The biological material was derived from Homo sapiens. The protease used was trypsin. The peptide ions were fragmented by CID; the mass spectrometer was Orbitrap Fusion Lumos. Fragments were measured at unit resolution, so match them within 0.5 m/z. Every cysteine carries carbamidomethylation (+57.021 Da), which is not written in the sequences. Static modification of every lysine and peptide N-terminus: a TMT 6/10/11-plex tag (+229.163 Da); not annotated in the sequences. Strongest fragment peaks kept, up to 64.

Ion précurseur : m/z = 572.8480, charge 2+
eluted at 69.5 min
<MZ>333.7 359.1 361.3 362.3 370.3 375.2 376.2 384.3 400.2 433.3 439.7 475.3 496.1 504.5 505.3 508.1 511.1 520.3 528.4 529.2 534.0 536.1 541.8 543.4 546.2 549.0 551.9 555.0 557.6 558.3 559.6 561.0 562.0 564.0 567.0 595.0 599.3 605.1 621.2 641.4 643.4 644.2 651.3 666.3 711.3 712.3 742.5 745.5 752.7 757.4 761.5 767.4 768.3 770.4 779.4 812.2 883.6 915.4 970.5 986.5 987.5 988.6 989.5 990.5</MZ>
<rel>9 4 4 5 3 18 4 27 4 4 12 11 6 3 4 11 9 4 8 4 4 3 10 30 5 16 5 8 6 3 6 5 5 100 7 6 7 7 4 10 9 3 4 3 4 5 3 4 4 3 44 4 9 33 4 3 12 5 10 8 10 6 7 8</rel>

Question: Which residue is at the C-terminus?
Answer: R, that is, arginine.

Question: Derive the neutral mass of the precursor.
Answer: With 1.00728 as the proton mass, (m/z − 1.00728) × 2 = 1143.681 Da.

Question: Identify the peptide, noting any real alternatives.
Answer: {"GLQLELSR": "high"}

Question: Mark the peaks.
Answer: y3 at 375.2 | y3 13C at 376.2 | b2 at 400.2 | b3 at 528.4 | precursor-H2O++ at 564.0 | y5-H2O at 599.3 | b4 at 641.4 | a5 at 742.5 | y6 at 745.5 | b5 at 770.4 | b6 at 883.6 | b7 at 970.5

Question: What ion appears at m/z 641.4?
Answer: Peak at m/z 641.4, assigned b4: the first 4 residues (GLQL), charge 1+.